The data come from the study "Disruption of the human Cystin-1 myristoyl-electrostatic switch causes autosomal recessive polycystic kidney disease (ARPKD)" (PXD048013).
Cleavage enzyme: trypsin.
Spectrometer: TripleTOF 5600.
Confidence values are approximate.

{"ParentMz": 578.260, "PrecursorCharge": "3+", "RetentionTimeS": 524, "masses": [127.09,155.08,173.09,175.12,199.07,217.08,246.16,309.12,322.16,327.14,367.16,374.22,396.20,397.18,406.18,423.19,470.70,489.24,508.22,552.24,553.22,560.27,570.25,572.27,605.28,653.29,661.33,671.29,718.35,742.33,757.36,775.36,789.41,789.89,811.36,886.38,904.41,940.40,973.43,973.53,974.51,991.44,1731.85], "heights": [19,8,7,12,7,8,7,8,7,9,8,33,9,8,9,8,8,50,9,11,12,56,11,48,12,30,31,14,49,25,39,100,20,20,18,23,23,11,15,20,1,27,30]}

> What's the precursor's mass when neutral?
1731.758 Da, from (m/z − 1.00728) × 3.

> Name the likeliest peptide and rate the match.
QTGPGETASEGGTADQAR
How sure: 0.99

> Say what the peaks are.
127.09 internal-GP-CO | 155.08 internal-GP | 173.09 internal-TA | 175.12 y1+ | 199.07 internal-SE-H2O | 217.08 internal-SE | 246.16 y2+ | 322.16 y6-H2O++ | 367.16 b4-NH3+ | 374.22 y3+ | 489.24 y4+ | 552.24 b6-H2O+ | 553.22 b6-NH3+ | 560.27 y5+ | 570.25 b6+ | 572.27 precursor-H2O+++ | 653.29 b7-H2O+ | 661.33 y6+ | 671.29 b7+ | 718.35 y7+ | 742.33 b8+ | 757.36 y8-H2O+ | 775.36 y8+ | 811.36 b9-H2O+ | 886.38 y9-H2O+ | 904.41 y9+ | 940.40 b10-H2O+ | 973.43 y10-H2O+ | 991.44 y10+